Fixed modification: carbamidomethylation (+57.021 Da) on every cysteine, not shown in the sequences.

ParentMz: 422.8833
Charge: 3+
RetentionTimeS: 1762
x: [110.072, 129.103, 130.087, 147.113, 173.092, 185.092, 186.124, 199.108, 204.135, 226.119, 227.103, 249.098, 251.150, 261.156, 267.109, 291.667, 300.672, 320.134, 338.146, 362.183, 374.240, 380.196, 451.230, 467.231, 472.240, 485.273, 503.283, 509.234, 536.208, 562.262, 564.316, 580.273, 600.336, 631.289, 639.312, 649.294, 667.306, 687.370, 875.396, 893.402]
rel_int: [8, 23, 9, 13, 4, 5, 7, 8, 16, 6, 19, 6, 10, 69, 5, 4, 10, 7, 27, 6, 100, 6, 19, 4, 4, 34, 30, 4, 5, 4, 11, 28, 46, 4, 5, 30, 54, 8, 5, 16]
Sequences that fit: {"AEHLESPQ[Deamidated]LGGK": "very strong, 99%"}
Mods: deamidation on Q8; Error: +2.3 ppm; Intensity explained: 90%; Bond coverage: 9 of 11; Taxon: Homo sapiens
Assigned peaks: y1 147.113; y2 204.135; y3 261.156; y4 374.240; y5 503.283; y6 600.336; y6++ 300.672; y7 687.370; b3 338.146; b4 451.230; b4++ 226.119; b5 580.273; b6 667.306; b8 893.402; y1-H2O 129.103; y1-NH3 130.087; y2-H2O 186.124; b3-H2O 320.134; b5-H2O 562.262; b6-H2O 649.294; b8-H2O 875.396; a2 173.092; a6 639.312; int(SP) 185.092; int(PQ[Deamidated]-CO) 199.108; int(PQ[Deamidated]) 227.103; int(EH-H2O) 249.098; int(HL) 251.150; int(EH) 267.109; int(EHL-H2O) 362.183; int(EHL) 380.196; int(EHLE) 509.234; immonium H 110.072

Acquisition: Sample species: Homo sapiens. Proteins were proteolysed with trypsin. Note that fragmentation was by HCD.